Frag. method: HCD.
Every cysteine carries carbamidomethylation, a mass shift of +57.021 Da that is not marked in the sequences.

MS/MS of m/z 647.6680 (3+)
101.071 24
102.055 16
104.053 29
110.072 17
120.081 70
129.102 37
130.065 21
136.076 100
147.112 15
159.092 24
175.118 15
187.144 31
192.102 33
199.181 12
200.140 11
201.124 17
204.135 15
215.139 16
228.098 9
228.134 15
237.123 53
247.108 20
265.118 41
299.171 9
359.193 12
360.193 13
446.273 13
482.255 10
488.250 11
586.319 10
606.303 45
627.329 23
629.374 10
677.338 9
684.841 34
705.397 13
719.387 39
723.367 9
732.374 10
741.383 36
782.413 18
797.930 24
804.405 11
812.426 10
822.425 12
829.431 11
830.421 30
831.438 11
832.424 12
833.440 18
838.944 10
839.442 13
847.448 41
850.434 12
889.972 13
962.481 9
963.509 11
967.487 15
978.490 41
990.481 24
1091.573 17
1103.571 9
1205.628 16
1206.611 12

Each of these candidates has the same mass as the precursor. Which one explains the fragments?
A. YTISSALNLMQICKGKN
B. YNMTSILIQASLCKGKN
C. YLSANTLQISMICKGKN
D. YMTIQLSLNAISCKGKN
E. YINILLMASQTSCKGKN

Answer A: YTISSALNLMQICKGKN.

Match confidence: confident
Assigned peaks: 136.08 Y immonium | 237.12 a2 | 606.30 y5 | 978.49 y8 | 847.45 y7 | 265.12 b2 | 719.39 y6 | 187.14 int. TI-CO | 830.42 y7-NH3 | 104.05 M immonium | 101.07 Q immonium | 247.11 b2-H2O | 782.41 y14²⁺ | 1091.57 y9 | 201.12 int. IS | 215.14 int. TI | 1205.63 y10 | 228.13 int. LN | 446.27 y4 | 360.19 y6²⁺ | 839.44 y15²⁺ 13C | 832.42 b8-H2O | 850.43 b8 | 359.19 int. ISSA | 963.51 b9 | 200.14 int. LN-CO | 812.43 b14²⁺ | 838.94 y15²⁺ | 299.17 int. ALN
Likely also present: VFVHYTGWLLDGTKFDSSLDRK [z=4] - 147.11 y1 | 804.41 b7 | 967.49 y8 | 990.48 b8 | 1103.57 b9